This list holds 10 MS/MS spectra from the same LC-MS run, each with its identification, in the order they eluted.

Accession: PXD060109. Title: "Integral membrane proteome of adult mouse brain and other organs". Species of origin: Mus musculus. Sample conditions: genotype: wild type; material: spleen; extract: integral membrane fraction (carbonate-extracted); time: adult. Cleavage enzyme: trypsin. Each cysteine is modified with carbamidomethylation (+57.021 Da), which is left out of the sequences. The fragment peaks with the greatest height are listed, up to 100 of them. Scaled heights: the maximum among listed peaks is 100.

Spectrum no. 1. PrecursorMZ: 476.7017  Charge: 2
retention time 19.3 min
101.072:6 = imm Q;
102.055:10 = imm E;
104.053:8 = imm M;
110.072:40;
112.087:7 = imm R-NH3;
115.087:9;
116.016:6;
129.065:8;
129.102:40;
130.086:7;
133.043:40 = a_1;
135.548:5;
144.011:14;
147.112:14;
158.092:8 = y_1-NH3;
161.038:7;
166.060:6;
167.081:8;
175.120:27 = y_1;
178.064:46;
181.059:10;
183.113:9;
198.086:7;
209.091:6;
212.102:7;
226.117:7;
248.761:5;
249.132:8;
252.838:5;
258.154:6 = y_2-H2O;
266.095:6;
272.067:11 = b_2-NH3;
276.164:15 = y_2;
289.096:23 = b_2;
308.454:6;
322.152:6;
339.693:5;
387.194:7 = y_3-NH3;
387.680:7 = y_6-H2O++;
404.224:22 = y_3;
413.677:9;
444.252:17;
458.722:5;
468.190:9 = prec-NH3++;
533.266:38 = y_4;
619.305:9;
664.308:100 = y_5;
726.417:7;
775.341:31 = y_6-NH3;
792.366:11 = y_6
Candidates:
* CQMEQTR (0.99)

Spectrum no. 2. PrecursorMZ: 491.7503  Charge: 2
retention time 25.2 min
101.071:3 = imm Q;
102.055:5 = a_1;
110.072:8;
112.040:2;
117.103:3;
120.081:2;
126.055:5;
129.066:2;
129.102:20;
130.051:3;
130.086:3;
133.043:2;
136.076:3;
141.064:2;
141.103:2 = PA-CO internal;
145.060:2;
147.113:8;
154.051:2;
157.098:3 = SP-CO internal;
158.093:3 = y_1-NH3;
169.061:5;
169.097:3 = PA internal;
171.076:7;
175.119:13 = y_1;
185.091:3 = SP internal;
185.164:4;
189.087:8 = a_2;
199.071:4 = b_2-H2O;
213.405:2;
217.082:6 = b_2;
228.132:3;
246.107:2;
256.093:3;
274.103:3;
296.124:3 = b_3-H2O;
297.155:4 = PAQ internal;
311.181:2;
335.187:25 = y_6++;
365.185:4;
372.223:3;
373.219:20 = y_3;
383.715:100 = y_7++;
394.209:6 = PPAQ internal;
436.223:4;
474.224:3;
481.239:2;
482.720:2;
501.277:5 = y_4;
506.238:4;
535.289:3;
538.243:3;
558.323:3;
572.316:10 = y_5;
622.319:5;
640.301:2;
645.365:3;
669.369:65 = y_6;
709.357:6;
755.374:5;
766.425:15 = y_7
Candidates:
* ESPPAQPTR (0.99)
Protein match: Mitochondrial potassium channel ATP-binding subunit (Abcb8, Q9CXJ4); Position in protein: 100-108; Species: Mus musculus

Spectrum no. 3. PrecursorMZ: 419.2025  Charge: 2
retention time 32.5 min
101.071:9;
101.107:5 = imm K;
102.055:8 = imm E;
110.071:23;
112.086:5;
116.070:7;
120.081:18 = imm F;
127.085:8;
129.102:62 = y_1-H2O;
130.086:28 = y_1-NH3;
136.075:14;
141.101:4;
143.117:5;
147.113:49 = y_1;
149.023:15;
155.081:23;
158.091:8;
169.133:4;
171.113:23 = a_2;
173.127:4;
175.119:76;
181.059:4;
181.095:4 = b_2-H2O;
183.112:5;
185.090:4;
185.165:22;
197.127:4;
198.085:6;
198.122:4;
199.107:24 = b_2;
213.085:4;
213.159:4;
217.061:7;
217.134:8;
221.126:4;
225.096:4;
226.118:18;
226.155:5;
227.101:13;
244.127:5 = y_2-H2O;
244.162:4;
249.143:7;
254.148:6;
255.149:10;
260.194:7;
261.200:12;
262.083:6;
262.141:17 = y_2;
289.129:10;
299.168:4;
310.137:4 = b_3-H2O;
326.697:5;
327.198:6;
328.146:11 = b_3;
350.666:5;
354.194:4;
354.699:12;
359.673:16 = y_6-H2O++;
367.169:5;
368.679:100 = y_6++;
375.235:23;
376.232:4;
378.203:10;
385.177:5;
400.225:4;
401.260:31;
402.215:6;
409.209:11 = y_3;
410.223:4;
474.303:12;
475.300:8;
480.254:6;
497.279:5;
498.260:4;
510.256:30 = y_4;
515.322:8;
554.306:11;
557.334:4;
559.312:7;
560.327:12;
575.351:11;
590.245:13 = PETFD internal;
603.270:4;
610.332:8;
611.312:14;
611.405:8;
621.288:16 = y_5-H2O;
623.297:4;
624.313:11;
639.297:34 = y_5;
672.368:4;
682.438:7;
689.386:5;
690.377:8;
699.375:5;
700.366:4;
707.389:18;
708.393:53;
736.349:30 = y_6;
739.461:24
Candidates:
* TPETFDK (0.99)
Protein match: Proteoglycan 3 (Prg3, Q9JL95); Position in protein: 115-121; Species: Mus musculus

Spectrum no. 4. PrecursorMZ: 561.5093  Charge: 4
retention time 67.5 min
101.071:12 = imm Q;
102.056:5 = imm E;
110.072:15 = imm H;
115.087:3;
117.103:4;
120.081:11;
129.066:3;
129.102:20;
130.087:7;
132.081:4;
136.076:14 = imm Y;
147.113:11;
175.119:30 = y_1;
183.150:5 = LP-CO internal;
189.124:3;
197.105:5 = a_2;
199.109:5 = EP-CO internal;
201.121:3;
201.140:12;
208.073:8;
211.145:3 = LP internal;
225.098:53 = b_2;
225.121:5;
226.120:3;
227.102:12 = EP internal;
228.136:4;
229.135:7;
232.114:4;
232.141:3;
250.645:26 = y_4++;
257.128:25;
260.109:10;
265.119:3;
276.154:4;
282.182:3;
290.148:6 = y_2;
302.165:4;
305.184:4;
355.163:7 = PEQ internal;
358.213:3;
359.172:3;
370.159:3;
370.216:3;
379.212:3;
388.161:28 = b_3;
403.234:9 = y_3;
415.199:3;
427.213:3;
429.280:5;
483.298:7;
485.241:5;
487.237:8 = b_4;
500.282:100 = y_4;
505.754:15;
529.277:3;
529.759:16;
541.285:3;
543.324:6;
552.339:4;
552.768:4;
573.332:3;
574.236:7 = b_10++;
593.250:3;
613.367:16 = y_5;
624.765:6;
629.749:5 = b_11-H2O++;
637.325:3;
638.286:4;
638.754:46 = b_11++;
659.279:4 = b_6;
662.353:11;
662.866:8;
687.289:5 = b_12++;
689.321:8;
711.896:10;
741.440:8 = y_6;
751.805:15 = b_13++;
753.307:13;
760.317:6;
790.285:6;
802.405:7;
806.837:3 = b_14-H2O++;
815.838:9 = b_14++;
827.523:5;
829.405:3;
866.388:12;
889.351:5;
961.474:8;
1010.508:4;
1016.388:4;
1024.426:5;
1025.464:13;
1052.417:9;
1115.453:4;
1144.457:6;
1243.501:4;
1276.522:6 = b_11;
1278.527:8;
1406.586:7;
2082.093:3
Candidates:
* SHYVGDGRDCEPEQLPLDR (0.99)
Protein match: Stabilin-2 (Stab2, Q8R4U0); Position in protein: 2163-2181; Species: Mus musculus

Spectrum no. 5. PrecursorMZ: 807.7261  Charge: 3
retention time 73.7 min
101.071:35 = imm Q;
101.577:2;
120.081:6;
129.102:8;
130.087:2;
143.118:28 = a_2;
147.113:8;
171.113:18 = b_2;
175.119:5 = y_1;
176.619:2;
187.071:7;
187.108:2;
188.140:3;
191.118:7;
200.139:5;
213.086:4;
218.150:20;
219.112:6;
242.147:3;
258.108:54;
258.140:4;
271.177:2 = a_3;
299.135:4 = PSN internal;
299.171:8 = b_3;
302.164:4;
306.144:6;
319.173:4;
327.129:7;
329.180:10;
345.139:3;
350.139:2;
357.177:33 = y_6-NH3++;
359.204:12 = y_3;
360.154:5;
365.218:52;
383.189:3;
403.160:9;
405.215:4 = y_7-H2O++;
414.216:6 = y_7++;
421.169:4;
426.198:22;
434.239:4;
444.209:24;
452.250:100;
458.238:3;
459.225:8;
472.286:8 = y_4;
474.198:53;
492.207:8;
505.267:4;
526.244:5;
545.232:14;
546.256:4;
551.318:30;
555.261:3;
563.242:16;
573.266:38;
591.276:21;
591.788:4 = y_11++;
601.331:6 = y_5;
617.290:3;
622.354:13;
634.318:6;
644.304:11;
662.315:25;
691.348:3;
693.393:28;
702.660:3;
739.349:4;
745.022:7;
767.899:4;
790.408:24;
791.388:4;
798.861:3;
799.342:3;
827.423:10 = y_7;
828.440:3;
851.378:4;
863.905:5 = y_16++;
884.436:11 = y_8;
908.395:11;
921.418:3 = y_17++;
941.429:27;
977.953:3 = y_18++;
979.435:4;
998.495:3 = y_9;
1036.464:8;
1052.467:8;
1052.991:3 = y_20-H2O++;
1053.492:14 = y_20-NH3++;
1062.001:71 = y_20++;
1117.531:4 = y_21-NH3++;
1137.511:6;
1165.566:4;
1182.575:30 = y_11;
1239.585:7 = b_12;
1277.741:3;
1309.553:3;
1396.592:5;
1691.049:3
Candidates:
* GLQPALDRSEGDPSNGPEELPSR (0.99)
Protein match: Raftlin (Rftn1, Q6A0D4); Position in protein: 255-277; Species: Mus musculus

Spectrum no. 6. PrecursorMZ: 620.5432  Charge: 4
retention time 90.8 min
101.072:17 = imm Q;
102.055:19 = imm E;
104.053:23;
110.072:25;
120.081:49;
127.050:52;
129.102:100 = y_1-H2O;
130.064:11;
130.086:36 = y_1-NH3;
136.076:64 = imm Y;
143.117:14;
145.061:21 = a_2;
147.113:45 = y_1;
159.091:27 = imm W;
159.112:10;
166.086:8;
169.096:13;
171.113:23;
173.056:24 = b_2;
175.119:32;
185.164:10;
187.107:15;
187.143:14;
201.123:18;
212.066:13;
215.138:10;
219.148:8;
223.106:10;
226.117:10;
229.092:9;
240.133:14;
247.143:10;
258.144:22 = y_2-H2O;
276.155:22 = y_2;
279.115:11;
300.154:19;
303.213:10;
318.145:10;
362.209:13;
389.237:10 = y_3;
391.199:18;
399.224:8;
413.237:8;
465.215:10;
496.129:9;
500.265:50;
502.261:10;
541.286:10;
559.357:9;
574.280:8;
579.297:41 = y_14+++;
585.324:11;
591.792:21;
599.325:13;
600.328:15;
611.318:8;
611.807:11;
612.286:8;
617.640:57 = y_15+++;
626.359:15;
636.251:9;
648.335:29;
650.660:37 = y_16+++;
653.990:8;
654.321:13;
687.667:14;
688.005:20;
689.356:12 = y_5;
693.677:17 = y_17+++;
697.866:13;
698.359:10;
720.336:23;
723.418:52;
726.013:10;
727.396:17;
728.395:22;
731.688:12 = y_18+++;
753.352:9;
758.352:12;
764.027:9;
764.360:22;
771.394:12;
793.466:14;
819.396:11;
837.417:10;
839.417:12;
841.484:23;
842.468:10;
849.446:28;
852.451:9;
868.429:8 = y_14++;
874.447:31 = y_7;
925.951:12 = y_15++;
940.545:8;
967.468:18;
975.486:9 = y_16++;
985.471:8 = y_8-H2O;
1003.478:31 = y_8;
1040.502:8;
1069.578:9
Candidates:
* GDNNEVDDRGLYKEGQNWLEK (0.99)
Protein match: Signal peptidase complex catalytic subunit SEC11C (Sec11c, Q9D8V7); Position in protein: 127-147; Species: Mus musculus

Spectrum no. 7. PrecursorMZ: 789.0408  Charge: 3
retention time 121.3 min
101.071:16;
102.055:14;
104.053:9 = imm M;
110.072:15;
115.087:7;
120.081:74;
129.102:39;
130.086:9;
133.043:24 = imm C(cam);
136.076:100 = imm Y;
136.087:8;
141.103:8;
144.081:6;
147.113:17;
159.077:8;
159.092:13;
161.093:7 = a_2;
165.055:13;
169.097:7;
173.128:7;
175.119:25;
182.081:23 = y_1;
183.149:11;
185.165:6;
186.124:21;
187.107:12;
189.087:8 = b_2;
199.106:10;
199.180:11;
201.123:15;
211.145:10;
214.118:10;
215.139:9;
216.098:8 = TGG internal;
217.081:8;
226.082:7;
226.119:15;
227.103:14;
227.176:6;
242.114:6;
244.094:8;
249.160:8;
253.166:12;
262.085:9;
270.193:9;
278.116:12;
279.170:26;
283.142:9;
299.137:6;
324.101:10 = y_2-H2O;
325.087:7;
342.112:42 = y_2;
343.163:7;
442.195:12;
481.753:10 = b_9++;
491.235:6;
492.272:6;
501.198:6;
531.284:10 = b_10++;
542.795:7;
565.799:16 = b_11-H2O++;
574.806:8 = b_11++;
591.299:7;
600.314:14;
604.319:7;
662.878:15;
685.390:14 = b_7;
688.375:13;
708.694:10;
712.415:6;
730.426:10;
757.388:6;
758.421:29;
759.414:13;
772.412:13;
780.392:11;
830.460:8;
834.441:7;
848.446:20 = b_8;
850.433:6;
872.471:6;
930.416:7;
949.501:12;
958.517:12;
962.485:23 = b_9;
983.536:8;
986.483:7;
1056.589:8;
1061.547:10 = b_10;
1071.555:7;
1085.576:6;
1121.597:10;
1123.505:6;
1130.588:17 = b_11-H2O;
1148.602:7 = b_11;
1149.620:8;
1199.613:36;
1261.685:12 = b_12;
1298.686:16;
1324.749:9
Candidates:
* STGKPTLYNVSLIMSDTGGTCY (0.90)
Protein match: Immunoglobulin heavy constant mu (Ighm, P01872); Position in protein: 433-454; Species: Mus musculus

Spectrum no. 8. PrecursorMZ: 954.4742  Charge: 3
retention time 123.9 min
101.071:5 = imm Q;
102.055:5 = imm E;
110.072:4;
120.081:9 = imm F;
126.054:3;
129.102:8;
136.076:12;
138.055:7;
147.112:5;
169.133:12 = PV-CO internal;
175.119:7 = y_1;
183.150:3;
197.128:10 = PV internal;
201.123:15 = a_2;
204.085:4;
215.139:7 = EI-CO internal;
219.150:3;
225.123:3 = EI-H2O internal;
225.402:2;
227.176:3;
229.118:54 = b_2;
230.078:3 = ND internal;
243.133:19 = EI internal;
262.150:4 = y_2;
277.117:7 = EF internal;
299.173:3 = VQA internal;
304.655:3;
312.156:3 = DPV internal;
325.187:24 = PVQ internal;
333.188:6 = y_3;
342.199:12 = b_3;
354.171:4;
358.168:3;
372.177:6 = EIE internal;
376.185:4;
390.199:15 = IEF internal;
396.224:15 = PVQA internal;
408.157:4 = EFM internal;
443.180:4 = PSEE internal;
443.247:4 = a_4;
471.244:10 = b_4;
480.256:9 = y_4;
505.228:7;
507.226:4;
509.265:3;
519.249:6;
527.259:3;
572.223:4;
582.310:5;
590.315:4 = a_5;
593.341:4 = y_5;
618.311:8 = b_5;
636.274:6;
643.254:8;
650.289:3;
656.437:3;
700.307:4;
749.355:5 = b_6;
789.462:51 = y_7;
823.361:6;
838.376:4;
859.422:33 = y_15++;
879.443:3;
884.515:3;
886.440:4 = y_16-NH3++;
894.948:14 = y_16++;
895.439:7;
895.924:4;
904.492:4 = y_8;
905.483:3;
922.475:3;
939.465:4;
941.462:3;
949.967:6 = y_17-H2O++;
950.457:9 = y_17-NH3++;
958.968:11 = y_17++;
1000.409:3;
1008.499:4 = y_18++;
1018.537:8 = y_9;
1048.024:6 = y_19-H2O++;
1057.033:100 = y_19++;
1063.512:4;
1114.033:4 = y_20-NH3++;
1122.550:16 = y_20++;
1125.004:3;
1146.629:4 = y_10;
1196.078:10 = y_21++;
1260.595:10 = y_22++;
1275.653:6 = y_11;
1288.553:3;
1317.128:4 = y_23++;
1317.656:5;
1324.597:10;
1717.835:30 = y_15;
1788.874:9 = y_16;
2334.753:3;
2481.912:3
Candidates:
* VEIEFMPVQAPSEEEKNDPVLFASR (0.99)
Protein match: Lysophosphatidylcholine acyltransferase 2 (Lpcat2, Q8BYI6); Position in protein: 281-305; Species: Mus musculus

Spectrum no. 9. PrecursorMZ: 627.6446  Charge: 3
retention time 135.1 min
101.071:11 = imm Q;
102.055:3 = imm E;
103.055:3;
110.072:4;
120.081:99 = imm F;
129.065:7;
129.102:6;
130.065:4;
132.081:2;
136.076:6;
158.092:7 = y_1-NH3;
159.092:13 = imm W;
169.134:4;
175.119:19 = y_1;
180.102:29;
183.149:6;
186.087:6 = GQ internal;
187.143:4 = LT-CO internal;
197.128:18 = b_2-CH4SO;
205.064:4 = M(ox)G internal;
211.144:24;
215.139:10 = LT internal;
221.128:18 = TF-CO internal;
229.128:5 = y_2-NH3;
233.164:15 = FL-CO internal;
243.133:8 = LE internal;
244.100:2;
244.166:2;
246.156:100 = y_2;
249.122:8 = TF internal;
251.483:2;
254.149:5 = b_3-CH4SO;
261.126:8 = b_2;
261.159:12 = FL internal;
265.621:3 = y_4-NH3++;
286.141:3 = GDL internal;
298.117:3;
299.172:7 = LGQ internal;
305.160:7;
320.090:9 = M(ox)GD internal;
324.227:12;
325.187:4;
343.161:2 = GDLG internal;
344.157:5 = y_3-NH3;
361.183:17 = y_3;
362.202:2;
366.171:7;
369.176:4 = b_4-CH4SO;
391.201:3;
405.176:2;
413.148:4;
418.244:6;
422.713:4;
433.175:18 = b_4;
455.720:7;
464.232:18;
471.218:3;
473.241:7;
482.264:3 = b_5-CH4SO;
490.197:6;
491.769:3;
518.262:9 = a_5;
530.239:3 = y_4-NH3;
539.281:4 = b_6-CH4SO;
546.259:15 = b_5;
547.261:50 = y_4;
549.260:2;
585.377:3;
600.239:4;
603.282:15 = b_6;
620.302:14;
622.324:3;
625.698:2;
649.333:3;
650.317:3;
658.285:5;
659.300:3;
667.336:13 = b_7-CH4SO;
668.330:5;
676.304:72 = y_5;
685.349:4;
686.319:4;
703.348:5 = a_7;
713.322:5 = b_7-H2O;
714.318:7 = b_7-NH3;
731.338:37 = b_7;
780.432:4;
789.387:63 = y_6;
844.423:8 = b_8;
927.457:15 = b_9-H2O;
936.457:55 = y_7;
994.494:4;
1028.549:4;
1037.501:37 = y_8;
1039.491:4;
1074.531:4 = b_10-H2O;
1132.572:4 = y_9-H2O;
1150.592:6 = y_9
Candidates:
* LM(ox)GDLGQLTFLEWDAR (0.99)
Protein match: NADH dehydrogenase [ubiquinone] 1 alpha subcomplex subunit 9, mitochondrial (Ndufa9, Q9DC69); Position in protein: 96-111; Species: Mus musculus

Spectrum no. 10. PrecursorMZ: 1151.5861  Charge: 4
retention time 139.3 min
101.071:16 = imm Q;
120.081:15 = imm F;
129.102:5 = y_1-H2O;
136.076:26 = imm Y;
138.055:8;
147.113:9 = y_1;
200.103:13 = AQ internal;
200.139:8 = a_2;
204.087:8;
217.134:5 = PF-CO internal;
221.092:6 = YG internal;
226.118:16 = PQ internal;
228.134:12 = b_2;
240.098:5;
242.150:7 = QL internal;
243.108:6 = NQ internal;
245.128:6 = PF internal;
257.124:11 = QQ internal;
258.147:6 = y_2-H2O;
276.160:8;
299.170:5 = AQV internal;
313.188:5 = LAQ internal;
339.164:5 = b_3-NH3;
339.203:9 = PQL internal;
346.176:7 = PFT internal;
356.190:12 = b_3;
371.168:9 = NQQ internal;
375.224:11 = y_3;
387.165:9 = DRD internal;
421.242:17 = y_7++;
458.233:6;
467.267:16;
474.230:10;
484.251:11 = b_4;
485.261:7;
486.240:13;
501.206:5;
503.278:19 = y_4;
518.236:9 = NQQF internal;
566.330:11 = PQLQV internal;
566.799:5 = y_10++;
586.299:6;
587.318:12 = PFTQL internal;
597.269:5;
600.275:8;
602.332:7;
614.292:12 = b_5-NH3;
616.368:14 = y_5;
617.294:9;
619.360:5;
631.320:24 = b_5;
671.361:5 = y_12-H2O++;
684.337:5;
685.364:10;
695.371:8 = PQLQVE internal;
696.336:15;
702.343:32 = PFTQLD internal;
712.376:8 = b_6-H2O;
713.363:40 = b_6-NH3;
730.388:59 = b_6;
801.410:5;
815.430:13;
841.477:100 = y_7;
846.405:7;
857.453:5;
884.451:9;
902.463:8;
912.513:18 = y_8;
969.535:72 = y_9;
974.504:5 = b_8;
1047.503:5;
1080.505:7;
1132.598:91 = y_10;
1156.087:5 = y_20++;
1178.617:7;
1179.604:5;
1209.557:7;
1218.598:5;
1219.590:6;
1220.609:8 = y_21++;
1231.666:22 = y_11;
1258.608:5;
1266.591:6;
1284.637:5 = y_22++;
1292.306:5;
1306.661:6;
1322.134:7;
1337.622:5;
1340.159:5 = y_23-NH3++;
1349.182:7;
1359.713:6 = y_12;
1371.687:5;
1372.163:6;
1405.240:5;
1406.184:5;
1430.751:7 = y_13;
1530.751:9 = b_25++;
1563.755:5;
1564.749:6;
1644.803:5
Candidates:
* LNQQFVPFTQLDLSYLQQEAYDRDFLAQVYGAPQLQVEK (0.99)
Protein match: Alpha-1,3-mannosyl-glycoprotein 2-beta-N-acetylglucosaminyltransferase (Mgat1, P27808); Position in protein: 336-374; Species: Mus musculus